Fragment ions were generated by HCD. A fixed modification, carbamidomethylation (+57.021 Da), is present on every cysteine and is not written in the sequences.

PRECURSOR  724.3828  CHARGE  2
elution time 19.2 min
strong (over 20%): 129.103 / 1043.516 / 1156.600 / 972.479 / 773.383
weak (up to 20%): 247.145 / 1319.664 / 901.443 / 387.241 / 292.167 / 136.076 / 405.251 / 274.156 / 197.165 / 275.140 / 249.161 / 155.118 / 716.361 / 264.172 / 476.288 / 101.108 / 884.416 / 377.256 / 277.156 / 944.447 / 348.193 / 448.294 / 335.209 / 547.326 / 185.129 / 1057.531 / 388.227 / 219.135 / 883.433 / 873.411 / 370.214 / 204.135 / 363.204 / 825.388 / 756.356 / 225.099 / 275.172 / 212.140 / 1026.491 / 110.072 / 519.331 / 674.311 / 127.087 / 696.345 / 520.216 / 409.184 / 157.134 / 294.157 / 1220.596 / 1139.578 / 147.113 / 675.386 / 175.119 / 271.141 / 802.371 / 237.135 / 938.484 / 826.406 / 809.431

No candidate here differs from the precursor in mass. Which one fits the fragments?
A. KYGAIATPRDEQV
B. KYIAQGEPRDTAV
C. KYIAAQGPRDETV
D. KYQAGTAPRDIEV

Selected: C, KYIAAQGPRDETV.

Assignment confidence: very strong, 99%
Fragment ions: 101.108 is a1, 136.076 is imm Y, 157.134 is IA-CO internal, 185.129 is IA internal, 219.135 is y2, 249.161 is YI-CO internal, 264.172 is a2, 271.141 is AAQ internal, 274.156 is b2-H2O, 275.140 is b2-NH3, 277.156 is YI internal, 292.167 is b2, 348.193 is YIA internal, 377.256 is a3, 387.241 is b3-H2O, 388.227 is b3-NH3, 405.251 is b3, 448.294 is a4, 476.288 is b4, 519.331 is a5, 547.326 is b5, 675.386 is b6, 716.361 is y6, 756.356 is y7-NH3, 773.383 is y7, 883.433 is y8-H2O, 884.416 is y8-NH3, 901.443 is y8, 972.479 is y9, 1026.491 is y10-NH3, 1043.516 is y10, 1139.578 is y11-NH3, 1156.600 is y11, 1319.664 is y12